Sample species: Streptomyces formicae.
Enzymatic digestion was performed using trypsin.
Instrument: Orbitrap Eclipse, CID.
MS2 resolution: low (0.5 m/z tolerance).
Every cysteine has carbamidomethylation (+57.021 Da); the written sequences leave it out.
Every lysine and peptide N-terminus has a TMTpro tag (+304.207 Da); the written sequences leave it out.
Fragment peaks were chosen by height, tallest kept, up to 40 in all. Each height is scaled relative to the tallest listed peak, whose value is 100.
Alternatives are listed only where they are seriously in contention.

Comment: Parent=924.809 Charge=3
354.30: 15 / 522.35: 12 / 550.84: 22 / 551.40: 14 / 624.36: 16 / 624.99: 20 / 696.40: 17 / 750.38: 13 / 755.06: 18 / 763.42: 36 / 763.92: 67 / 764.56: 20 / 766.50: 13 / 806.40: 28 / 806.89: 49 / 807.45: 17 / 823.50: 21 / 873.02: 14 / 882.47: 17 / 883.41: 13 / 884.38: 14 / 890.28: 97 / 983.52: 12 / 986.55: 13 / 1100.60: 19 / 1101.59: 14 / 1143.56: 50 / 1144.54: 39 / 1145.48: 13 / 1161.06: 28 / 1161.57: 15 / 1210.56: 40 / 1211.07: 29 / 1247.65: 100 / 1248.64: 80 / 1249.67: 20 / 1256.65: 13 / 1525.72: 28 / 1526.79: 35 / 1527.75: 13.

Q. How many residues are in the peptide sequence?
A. Length: 23 residues.

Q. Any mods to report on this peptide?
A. No reportable modification.

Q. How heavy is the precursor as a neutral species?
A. Using (m/z − 1.00728) × 3, the mass is 2771.405 Da.

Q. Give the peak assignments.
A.
m/z 354.30: y3
m/z 522.35: b7²⁺
m/z 550.84: b8²⁺
m/z 624.36: b9²⁺
m/z 696.40: y6
m/z 750.38: b12-H2O²⁺ or b12-NH3²⁺
m/z 763.42: y14²⁺
m/z 766.50: b4
m/z 806.40: b13-H2O²⁺ or b5-NH3
m/z 823.50: b5
m/z 882.47: y8
m/z 983.52: y9
m/z 986.55: b6
m/z 1100.60: b8
m/z 1101.59: b8 M+1
m/z 1143.56: y10
m/z 1144.54: y10 M+1
m/z 1161.06: b19²⁺
m/z 1210.56: b20²⁺
m/z 1247.65: b9
m/z 1248.64: b9 M+1
m/z 1256.65: y11
m/z 1525.72: y14

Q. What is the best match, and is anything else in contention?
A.
1. SNFLGYGGFPATICTSVNEVVVH - 90%

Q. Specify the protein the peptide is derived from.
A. Methionine aminopeptidase (map, A0ABY3WDY3), residues 55 to 77.

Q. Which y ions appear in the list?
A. y3, y6, y8, y9, y10, y11 and y14.

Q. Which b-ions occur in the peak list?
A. b4, b5, b6, b7, b8, b9, b19 and b20.